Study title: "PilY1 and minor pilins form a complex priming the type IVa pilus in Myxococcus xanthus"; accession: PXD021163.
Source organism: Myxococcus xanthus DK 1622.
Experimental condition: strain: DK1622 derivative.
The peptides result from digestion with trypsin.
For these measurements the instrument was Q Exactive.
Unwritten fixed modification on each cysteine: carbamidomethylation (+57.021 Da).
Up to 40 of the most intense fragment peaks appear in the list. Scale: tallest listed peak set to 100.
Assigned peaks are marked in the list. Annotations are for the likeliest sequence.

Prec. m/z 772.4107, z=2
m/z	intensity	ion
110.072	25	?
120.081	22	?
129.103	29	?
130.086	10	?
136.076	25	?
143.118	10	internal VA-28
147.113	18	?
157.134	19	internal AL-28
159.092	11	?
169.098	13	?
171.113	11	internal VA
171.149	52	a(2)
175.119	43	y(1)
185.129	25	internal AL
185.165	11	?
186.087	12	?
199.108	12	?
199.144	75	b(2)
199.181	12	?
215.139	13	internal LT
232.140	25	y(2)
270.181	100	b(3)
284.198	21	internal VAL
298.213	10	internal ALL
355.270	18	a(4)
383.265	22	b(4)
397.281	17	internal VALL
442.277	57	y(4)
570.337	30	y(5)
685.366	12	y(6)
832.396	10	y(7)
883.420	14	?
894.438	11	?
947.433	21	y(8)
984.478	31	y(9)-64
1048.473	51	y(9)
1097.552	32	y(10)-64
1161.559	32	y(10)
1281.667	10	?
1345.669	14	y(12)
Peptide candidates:
#1 VVALLTDM(ox)DQPLGR, 99%
Modified residues: oxidation on M8
Molecular formula: C66H114N18O22S
Error: -0.5 ppm
Intensity explained: 76%
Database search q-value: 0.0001
From protein: thymidine phosphorylase (pdp, Q1D0H5)
Protein positions: 232-245
Observed mass: 1542.807 Da
Order not fixed by the main ion series: P11-L12